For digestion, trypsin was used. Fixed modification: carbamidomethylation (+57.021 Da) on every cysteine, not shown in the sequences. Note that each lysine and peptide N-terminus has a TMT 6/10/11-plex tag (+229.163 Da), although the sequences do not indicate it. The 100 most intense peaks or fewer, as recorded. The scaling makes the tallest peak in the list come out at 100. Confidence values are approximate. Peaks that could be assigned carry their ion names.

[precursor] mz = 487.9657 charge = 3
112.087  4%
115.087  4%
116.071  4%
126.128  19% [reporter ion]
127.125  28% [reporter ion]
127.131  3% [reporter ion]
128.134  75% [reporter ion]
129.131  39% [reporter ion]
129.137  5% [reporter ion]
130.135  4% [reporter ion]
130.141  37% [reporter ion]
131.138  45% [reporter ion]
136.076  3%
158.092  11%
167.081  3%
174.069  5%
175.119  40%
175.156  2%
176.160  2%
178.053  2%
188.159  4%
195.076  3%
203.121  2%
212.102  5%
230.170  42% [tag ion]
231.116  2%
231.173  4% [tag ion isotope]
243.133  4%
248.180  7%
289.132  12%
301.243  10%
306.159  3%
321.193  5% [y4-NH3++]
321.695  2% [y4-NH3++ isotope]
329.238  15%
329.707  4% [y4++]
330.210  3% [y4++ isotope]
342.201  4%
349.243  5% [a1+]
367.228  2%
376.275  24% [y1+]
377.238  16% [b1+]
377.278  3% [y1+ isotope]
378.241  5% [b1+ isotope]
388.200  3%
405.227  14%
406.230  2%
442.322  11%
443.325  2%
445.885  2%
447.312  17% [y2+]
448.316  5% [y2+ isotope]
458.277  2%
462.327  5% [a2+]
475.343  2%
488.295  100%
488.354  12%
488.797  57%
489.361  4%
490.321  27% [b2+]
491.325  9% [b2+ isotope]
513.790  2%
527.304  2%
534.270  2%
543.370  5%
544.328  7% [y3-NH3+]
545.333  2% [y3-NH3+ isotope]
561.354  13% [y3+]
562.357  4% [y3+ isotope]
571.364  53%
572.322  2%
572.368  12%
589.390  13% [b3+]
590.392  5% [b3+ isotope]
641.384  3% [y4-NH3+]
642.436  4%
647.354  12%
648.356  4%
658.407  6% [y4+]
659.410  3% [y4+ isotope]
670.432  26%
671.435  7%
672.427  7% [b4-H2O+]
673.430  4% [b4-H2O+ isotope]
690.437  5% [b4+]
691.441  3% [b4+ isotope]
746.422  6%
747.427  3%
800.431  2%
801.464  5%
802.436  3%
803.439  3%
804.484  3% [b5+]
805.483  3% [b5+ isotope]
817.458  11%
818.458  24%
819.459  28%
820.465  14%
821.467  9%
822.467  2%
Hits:
- FIVTNPNAK - 0.99
Formula: C62[13C]8H114N14[15N]2O17
Calculated monoisotopic mass: 1460.8757 Da
Bond coverage: 8 of 8
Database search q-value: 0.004
Precursor neutral mass: 1460.875 Da
Stretches of unproven order: none